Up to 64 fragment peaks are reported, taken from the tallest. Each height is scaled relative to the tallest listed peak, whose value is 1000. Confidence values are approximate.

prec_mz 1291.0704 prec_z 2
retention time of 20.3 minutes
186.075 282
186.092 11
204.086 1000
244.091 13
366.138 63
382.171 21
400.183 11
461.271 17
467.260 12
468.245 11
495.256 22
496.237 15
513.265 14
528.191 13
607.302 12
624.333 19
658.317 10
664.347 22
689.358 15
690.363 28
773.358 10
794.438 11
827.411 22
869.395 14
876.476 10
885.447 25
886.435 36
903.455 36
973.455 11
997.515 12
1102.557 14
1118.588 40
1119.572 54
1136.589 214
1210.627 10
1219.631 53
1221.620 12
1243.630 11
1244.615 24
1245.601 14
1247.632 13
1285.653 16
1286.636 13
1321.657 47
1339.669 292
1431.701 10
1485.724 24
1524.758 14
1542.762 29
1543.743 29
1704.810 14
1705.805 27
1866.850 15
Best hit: ENVGIYN(+1444.53)LSK
Estimated confidence: 90%
Modifications: an N-glycan of composition HexNAc4Hex3Fuc1 on N7; Elemental formula: C106H173N17O56; Measured neutral mass: 2580.126 Da
Marked peaks:
- y4, 461.271
- y5, 624.333
- y7, 794.438
- b2, 244.091
- b4, 400.183
- b5, 513.265
- b8, 903.455
- y5-NH3, 607.302
- y8-NH3, 876.476
- b4-H2O, 382.171
- b5-H2O, 495.256
- b5-NH3, 496.237
- b6-H2O, 658.317
- b8-H2O, 885.447
- b8-NH3, 886.435
- b9-NH3, 973.455
- HexNAc-H2O, 186.075
- HexNAc, 204.086
- HexHexNAc, 366.138
- Hex2HexNAc, 528.191
- Y0, 1136.589
- Y1, 1339.669
- Y1+Fuc, 1485.724
- Y2, 1542.762
- Y3, 1704.810
- Y4, 1866.850
- Y3 iso1, 1705.805

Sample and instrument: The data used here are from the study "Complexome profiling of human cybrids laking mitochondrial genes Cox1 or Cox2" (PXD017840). Sample species: Homo sapiens. Sample details: run type: fraction series; strain: 143B osteosarcoma-derived cybrid; genotype: lacking mitochondrial MT-CO1 (Cox1); extract: blue-native gel slice, in-gel tryptic digest; fraction: 30. Digestion of the proteins employed trypsin. Instrument: Q Exactive, HCD.